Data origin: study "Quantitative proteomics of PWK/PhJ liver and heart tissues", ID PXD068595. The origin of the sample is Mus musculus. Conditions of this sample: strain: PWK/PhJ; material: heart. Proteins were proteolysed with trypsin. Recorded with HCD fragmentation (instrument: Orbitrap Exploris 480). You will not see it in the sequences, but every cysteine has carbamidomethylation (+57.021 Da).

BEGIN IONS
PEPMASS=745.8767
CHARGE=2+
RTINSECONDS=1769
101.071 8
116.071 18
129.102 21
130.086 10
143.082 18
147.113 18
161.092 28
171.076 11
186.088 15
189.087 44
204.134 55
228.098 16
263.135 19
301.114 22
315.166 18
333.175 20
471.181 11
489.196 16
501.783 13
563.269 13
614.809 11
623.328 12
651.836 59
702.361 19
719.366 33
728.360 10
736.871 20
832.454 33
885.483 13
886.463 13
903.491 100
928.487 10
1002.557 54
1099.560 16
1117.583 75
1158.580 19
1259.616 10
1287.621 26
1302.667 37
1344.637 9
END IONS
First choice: STGQDVALRTEEGK
Probability correct: 0.99
Modifications: none
Formula: C60H103N19O25
Explained intensity: 91%
Backbone bonds with an ion: 12 of 13
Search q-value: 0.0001
Protein: Titin (Ttn, A2ASS6)
Taxon: Mus musculus
Order taken from the database: T10-E11
Marked peaks: y1 = 147.113 | y2 = 204.134 | y3 = 333.175 | y5 = 563.269 | y6 = 719.366 | y7 = 832.454 | y8 = 903.491 | y9 = 1002.557 | y9^2 = 501.783 | y10 = 1117.583 | y11^2 = 623.328 | y12 = 1302.667 | y12^2 = 651.836 | y13^2 = 702.361 | b2 = 189.087 | b5 = 489.196 | b9 = 928.487 | b11 = 1158.580 | b12 = 1287.621 | b13 = 1344.637 | y1-H2O = 129.102 | y1-NH3 = 130.086 | y3-H2O = 315.166 | y8-H2O = 885.483 | y8-NH3 = 886.463 | y11-NH3^2 = 614.809 | b2-H2O = 171.076 | b3-H2O = 228.098 | b5-H2O = 471.181 | a2 = 161.092 | precursor-H2O^2 = 736.871 | int(GQ) = 186.088 | int(GQD) = 301.114 | immonium Q = 101.071